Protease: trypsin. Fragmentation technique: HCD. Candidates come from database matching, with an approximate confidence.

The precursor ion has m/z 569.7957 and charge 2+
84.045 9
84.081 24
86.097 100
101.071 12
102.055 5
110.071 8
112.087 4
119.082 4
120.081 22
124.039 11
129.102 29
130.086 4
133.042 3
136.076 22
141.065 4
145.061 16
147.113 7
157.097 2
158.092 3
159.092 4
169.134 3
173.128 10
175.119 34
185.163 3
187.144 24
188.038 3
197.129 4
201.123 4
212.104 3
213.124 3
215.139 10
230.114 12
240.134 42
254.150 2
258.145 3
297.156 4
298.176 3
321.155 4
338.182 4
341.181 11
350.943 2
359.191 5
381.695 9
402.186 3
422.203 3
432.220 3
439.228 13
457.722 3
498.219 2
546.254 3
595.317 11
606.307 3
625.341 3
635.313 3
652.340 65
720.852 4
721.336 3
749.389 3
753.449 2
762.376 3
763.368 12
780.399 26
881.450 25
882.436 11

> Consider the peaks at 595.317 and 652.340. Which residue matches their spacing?
Between the peaks lies a gap of 57.023, matching glycine (G), for which the residue mass is 57.021.

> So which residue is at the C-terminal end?
It is arginine (R).

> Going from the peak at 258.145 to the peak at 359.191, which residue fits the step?
Observed 101.046, residue mass 101.048, matched to threonine (T).

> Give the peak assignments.
175.119: y1, 338.182: y2, 439.228: y3, 595.317: y5, 652.340: y6, 780.399: y7, 881.450: y8, 145.061: b1, 258.145: b2, 359.191: b3, 158.092: y1-17, 321.155: y2-17, 422.203: y3-17, 635.313: y6-17, 763.368: y7-17, 381.695: y7-18^2+, 432.220: y8-18^2+, 240.134: b2-18, 341.181: b3-18, 129.102: GV-28 internal, 157.097: GV internal, 173.128: VT-28 internal, 187.144: LT-28 internal, 197.129: LT-18 internal, 201.123: VT internal, 212.104: TQ-18 internal, 215.139: LT internal, 230.114: TQ internal, 84.045: imm Q-17, 86.097: imm L/I, 101.071: imm Q, 112.087: imm R-17, 136.076: imm Y

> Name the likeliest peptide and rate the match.
[Carbamyl]-TLTQGGVTYR
Conf.: 99%
Could also be: none in contention